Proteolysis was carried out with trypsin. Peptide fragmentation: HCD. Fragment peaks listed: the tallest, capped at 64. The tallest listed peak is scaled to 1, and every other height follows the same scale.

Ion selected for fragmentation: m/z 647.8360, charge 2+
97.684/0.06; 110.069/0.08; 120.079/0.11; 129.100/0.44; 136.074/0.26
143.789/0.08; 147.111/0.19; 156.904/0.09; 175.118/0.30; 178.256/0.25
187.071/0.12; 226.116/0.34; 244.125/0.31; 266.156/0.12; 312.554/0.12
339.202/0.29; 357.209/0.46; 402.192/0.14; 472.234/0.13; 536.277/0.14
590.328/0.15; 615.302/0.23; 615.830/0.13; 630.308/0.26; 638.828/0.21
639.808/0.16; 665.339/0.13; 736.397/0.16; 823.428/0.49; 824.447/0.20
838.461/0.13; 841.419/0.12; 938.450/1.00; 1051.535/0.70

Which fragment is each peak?
| m/z | ion |
|---|---|
| 136.074 | imm Y |
| 175.118 | y(1) |
| 226.116 | b(2)-H2O |
| 244.125 | b(2) |
| 339.202 | b(3)-H2O |
| 357.209 | b(3) |
| 472.234 | b(4) |
| 590.328 | y(10)++ |
| 630.308 | b(6) |
| 638.828 | precursor-H2O++ |
| 736.397 | y(6) |
| 823.428 | y(7) |
| 824.447 | b(8)-H2O |
| 938.450 | y(8) |
| 1051.535 | y(9) |

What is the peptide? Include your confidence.
DKLN[Deamidated]SAIVYDR
How sure: 0.99